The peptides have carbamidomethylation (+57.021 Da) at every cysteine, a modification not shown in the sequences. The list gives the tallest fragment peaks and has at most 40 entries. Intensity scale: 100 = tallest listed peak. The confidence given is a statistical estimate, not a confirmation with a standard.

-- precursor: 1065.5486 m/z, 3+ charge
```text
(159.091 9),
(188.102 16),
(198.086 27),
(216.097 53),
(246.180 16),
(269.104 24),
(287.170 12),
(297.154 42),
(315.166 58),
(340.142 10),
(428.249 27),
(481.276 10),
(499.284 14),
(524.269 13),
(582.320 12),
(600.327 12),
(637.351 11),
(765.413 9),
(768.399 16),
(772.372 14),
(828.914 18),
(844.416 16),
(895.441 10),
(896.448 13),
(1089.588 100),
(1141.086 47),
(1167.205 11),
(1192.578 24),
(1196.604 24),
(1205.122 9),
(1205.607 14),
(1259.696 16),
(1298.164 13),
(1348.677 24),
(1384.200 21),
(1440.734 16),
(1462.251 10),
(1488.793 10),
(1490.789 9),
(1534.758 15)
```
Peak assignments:
W immonium: 159.091
a2: 188.102
b2-H2O: 198.086
b2: 216.097
y2: 246.180
a3: 287.170
b3-H2O: 297.154
b3: 315.166
b4: 428.249
b5-H2O: 481.276
b5: 499.284
y4: 524.269
b6-H2O: 582.320
b6: 600.327
y5: 637.351
y6: 765.413
b7-H2O: 768.399
b8-H2O: 896.448
y9: 1089.588
y21++: 1141.086
y22-NH3++: 1196.604
y22++: 1205.122
y11: 1259.696
y23++: 1298.164
y24++: 1348.677
y25++: 1384.200
y26++: 1440.734
y14: 1488.793
Leading candidate: NTVLATWQPYTTSKDGTAGIPNLQLYDVK, 0.99
Chemical formula: C144H224N36O46 | Calculated mass: 3193.6295 Da

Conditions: The material is from Homo sapiens. Recorded for this sample: extract: whole proteome; method: triplex SILAC (light/medium/heavy), basic reversed-phase fractionation, Q Exactive; silac mix: light lenalidomide 1 uM, medium lenalidomide 10 uM, heavy DMSO; fraction: 23. Protein cleavage by trypsin. Fragmentation = HCD.